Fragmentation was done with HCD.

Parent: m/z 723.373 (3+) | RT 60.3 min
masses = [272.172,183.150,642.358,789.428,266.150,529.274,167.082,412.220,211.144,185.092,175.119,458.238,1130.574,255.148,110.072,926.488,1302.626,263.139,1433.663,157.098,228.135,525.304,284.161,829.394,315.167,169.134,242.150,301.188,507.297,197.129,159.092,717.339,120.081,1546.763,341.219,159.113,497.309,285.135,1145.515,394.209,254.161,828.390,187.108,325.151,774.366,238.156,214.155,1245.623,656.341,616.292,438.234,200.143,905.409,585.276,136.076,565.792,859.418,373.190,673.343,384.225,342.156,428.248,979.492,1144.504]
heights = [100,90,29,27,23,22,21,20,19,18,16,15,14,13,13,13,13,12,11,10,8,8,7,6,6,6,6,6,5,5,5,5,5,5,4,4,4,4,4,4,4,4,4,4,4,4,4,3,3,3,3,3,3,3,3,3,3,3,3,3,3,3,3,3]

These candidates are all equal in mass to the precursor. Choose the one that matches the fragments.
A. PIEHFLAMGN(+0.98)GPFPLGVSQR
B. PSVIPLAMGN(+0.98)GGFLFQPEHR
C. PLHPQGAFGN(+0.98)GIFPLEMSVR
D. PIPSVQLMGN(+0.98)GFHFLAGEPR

(D)
b and y ions matched to peaks: 3 for A, 7 for B, 3 for C and 15 for D.

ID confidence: 0.99
Peak assignments: 110.072 imm(H), 120.081 imm(F), 157.098 int(PS-CO), 159.113 int(SV-CO), 167.082 int(PS-H2O), 175.119 y1, 183.150 a2, 185.092 int(PS), 187.108 int(SV), 211.144 b2, 214.155 int(QL-CO), 228.135 int(VQ), 242.150 int(QL), 254.161 y2-H2O, 255.148 y2-NH3, 266.150 int(PSV-H2O), 272.172 y2, 284.161 int(PSV), 285.135 int(FH), 315.167 int(SVQ), 341.219 int(VQL), 342.156 int(GFH), 373.190 int(QLM), 412.220 int(PSVQ), 428.248 int(SVQL), 458.238 y4, 525.304 int(PSVQL), 529.274 y5, 565.792 y10²⁺, 642.358 y6, 656.341 int(PSVQLM), 717.339 y13²⁺, 789.428 y7, 829.394 y15-NH3²⁺, 926.488 y8, 979.492 y18²⁺, 1130.574 y10, 1302.626 y12, 1433.663 y13, 1546.763 y14